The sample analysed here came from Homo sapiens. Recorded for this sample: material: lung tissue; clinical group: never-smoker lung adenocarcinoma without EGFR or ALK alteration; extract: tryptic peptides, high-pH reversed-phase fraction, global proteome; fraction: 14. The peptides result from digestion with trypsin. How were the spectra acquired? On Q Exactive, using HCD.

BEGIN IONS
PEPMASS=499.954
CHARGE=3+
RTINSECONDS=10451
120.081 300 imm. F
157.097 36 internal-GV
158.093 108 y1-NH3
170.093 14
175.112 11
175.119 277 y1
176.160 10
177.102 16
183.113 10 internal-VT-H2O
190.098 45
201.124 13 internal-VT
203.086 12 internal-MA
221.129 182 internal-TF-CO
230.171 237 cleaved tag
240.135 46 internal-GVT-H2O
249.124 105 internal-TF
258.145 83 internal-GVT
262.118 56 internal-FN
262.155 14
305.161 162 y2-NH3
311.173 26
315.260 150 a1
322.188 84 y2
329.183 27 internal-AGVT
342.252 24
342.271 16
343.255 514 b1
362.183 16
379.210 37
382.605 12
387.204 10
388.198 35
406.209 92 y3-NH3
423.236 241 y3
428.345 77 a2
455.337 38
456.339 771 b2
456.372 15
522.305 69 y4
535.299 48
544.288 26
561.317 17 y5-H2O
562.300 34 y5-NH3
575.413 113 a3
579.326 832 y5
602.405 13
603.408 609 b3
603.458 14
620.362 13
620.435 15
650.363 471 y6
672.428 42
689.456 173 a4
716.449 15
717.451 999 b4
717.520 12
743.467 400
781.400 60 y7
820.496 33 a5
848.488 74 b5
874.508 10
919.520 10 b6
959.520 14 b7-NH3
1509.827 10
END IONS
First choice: [+229.1629]-LLFNMAGVTFR, probability 99%
Monoisotopic mass: 1496.8376 Da; Backbone bonds with an ion: 10 of 10; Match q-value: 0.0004; From protein: Deoxycytidylate deaminase (DCTD, P32321); Residues: 143-153; Organism: Homo sapiens; Observed mass: 1496.840 Da